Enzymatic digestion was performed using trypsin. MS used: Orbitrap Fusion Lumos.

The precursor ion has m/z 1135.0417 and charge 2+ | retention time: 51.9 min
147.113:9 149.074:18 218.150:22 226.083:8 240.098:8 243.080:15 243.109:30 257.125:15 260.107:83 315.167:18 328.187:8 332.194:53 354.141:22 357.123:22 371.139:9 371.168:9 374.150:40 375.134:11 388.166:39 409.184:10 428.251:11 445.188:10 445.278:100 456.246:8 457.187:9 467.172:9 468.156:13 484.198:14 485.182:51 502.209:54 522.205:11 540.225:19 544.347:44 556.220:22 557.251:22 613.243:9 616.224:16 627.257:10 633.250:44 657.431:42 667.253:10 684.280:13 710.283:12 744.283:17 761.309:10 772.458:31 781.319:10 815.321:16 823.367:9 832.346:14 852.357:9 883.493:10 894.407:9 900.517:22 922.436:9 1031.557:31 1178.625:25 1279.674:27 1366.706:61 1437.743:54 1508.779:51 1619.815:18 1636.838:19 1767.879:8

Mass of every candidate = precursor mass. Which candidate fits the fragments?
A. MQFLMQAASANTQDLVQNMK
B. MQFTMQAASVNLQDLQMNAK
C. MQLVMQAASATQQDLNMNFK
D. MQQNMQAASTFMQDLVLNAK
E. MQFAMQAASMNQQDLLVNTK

D, which is MQQNMQAASTFMQDLVLNAK.

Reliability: firm
Peak identities:
y1 147.11
y2 218.15
b2-NH3 243.08
int(QN) 243.11
int(QQ) 257.13
b2 260.11
y3-NH3 315.17
int(DLV) 328.19
y3 332.19
b3-NH3 371.14
int(QQN) 371.17
int(QNM) 374.15
int(MQD) 375.13
b3 388.17
y4-NH3 428.25
int(NMQA) 445.19
y4 445.28
int(QDLV) 456.25
b4-H2O 484.20
b4-NH3 485.18
b4 502.21
int(FMQD) 522.21
y5 544.35
b5-NH3 616.22
b5 633.25
y6 657.43
b6-NH3 744.28
b6 761.31
y7 772.46
b7-NH3 815.32
b7 832.35
y8-NH3 883.49
y8 900.52
y9 1031.56
y10 1178.63
y11 1279.67
y12 1366.71
y13 1437.74
y14 1508.78
y15-NH3 1619.82
y15 1636.84
y16 1767.88